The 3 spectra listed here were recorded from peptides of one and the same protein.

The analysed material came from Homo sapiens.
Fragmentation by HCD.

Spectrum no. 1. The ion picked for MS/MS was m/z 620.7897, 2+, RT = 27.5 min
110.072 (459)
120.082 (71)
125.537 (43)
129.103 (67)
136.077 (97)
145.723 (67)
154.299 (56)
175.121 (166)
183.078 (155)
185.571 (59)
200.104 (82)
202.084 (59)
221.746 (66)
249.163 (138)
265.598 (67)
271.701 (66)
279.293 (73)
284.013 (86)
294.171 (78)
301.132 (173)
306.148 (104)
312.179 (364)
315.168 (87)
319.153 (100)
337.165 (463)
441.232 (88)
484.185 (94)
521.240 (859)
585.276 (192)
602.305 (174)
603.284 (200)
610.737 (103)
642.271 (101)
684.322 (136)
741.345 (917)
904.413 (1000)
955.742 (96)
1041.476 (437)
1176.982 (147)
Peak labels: y1+ 175.121, y2+ 312.179, y3+ 441.232, y5+ 684.322, y6+ 741.345, y7+ 904.413, y8+ 1041.476, y8++ 521.240, y9++ 585.276, b2+ 200.104, b3+ 337.165, y2-H2O+ 294.171, b2-NH3+ 183.078, b3-H2O+ 319.153, internal-HY 301.132, imm. H 110.072, imm. Y 136.077
Ranking:
- AQHYGGWEHR (99%)

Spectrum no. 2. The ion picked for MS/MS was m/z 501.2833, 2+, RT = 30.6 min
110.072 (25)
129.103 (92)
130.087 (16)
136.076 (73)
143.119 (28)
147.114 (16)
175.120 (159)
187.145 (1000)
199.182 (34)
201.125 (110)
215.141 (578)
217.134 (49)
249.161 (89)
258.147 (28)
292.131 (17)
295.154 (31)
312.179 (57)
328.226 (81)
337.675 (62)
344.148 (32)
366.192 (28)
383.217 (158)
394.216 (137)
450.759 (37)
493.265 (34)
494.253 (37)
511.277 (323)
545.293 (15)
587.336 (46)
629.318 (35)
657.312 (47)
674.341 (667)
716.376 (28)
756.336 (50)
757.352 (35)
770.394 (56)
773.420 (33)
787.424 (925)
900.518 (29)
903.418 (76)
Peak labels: y1+ 175.120, y2+ 312.179, y3+ 383.217, y4+ 511.277, y5+ 674.341, y5++ 337.675, y6+ 787.424, y6++ 394.216, y7+ 900.518, y7++ 450.759, b2+ 215.141, b3+ 328.226, y2-NH3+ 295.154, y3-NH3+ 366.192, y4-H2O+ 493.265, y4-NH3+ 494.253, y5-NH3+ 657.312, y6-NH3+ 770.394, a2+ 187.145, internal-YQ 292.131, imm. H 110.072, imm. Y 136.076
Ranking:
- TLLYQAHR (99%)

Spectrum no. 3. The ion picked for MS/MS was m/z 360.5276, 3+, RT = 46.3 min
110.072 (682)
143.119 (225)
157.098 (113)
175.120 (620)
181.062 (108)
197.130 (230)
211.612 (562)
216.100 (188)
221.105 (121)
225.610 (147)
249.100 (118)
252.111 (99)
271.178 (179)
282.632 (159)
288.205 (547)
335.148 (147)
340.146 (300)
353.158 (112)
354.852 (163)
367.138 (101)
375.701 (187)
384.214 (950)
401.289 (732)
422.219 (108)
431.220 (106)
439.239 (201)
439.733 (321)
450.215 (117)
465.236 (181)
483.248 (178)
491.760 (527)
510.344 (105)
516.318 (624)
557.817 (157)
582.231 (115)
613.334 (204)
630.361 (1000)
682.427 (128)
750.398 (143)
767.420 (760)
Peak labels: y1+ 175.120, y2+ 288.205, y3+ 401.289, y4+ 516.318, y5+ 630.361, y6+ 767.420, y6++ 384.214, y8++ 491.760, b4+ 450.215, b4++ 225.610, b5++ 282.632, b6++ 340.146, y2-NH3+ 271.178, y5-NH3+ 613.334, y6-NH3+ 750.398, y6-NH3++ 375.701, y7-H2O++ 439.239, y7-NH3++ 439.733, y8-NH3++ 483.248, a2+ 157.098, a4+ 422.219, precursor-NH3+++ 354.852, internal-SQ 216.100, internal-HN 252.111, internal-SQH-H2O 335.148, internal-SQH 353.158, internal-HND 367.138, imm. H 110.072
Ranking:
- PSQHNDIIR (99%)

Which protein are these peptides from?
Neutral alpha-glucosidase AB (GANAB, Q14697).

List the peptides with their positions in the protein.
AQHYGGWEHR (560-569), PSQHNDIIR (690-698), TLLYQAHR (713-720).

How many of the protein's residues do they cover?
That is 27 of 944 residues, so 3%.